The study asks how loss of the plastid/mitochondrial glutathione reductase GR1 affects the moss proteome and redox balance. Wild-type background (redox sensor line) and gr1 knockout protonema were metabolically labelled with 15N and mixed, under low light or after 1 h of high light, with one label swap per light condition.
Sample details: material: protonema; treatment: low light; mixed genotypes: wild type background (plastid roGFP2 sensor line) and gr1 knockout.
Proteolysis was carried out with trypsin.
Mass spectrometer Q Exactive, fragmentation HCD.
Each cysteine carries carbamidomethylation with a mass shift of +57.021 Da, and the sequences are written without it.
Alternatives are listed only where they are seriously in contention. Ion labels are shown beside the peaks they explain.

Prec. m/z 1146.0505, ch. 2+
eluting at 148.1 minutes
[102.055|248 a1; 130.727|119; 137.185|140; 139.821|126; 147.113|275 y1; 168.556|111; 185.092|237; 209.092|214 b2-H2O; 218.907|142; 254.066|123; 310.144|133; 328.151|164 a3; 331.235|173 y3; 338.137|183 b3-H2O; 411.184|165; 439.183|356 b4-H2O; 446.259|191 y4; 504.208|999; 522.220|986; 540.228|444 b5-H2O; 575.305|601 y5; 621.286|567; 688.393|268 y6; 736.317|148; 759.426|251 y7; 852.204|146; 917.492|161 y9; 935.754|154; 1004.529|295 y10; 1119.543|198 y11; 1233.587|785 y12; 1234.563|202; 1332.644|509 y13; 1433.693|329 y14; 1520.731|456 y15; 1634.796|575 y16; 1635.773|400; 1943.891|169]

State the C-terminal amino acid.
Lysine, written K.

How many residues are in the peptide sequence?
22 amino acid residues.

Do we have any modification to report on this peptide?
None to report.

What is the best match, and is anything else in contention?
{"EPETTVNSTVNDSSAAIEDALK": "99%"}

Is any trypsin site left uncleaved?
No.

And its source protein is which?
Cyanobacterial aminoacyl-tRNA synthetase CAAD domain-containing protein (LOC112293897, A9RLB4), residues 76 to 97.

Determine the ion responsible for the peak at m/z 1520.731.
mz=1520.731; ion=y15; description=the last 15 residues (STVNDSSAAIEDALK), charge 1+